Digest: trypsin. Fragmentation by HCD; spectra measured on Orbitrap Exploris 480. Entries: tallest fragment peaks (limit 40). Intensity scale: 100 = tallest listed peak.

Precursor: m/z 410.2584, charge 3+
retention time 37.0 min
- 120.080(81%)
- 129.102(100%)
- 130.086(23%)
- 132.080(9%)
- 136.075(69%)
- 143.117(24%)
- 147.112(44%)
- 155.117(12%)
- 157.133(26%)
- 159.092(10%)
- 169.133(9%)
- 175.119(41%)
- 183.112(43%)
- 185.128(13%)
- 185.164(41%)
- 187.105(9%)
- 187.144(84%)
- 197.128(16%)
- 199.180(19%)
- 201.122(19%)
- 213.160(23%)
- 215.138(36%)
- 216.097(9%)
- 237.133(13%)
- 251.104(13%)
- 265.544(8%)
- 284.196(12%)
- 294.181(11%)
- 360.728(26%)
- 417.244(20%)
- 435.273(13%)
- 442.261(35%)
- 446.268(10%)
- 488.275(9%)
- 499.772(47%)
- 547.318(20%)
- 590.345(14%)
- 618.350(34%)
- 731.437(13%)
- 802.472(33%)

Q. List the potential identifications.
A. TLVLALATGNKK - 99%

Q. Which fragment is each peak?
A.
| m/z | ion |
|---|---|
| 129.102 | y_1-H2O |
| 130.086 | y_1-NH3 |
| 147.112 | y_1 |
| 187.144 | a_2 |
| 197.128 | b_2-H2O |
| 215.138 | b_2 |
| 284.196 | int VLA |
| 446.268 | y_4 |
| 547.318 | y_5 |
| 618.350 | y_6 |
| 731.437 | y_7 |
| 802.472 | y_8 |